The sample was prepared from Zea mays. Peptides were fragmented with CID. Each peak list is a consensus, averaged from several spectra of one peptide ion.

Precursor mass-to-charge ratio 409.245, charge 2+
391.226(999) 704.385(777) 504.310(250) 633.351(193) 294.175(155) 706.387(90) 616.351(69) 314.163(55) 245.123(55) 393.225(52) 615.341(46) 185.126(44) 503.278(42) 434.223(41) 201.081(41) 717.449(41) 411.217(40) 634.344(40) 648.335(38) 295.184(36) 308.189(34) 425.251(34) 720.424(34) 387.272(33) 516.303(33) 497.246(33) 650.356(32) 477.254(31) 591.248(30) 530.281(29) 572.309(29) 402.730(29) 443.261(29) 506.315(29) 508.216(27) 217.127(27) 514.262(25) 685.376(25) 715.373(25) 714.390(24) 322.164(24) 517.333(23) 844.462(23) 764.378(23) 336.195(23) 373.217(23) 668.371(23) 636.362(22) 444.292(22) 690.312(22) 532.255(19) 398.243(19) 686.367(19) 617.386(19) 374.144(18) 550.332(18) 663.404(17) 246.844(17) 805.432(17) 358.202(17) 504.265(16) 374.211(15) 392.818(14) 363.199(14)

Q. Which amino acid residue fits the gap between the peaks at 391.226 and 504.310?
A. Between the peaks lies a gap of 113.084, matching leucine or isoleucine (L/I), for which the residue mass is 113.084.

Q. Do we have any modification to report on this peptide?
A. No, none.

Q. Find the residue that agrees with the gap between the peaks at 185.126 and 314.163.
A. The residue matching the gap of 129.037 is glutamate (E), residue mass 129.043.

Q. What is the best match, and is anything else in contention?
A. LAEIPFK
Assignment confidence: near certain

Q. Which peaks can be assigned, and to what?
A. y3 391.226, y6 704.385, y4 504.310, y5 633.351, y2 294.175, b3 314.163, internal PF 245.123, y5-H2O 615.341, b2 185.126, internal AE 201.081, internal AEIP 411.217, y5 13C 634.344, internal PF-CO 217.127, y3-H2O 373.217, y6-H2O 686.367, internal IPF 358.202

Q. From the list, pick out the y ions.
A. y2, y3, y4, y5 and y6.

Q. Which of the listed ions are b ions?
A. b2 and b3.

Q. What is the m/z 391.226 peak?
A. You are looking at y3 at m/z 391.226, which corresponds to the last 3 residues (PFK), charge 1+.